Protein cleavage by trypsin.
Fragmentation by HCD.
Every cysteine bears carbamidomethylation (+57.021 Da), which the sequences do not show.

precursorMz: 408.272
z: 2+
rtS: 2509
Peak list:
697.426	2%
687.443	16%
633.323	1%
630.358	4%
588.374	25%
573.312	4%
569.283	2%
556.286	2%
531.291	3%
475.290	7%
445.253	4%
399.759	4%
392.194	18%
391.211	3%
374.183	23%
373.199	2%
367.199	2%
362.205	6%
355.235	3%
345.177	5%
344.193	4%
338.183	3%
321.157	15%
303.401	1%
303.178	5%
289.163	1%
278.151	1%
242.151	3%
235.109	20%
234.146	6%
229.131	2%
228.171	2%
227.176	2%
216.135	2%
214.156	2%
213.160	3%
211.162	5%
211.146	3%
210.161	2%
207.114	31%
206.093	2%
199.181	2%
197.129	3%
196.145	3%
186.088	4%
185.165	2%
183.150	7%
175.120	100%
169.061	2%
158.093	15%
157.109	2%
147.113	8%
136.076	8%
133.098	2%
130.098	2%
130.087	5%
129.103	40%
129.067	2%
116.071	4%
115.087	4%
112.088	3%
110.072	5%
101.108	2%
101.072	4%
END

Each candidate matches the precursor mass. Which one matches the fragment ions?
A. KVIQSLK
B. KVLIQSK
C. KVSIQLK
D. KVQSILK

Option B. The counts of b and y ions that match are 5 for A, 7 for B, 4 for C and 4 for D.

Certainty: confident, 99%
Explained peaks:
m/z 129.103: y1-18
m/z 588.374: y5
m/z 687.443: y6
m/z 147.113: y1
m/z 475.290: y4
m/z 234.146: y2
m/z 362.205: y3
m/z 130.087: y1-17
m/z 345.177: y3-17
m/z 344.193: y3-18
m/z 399.759: parent-17^2+
m/z 101.072: imm. Q
m/z 211.146: b2-17
m/z 355.235: int LIQ
m/z 101.108: a1
m/z 210.161: b2-18
m/z 228.171: b2
m/z 216.135: y2-18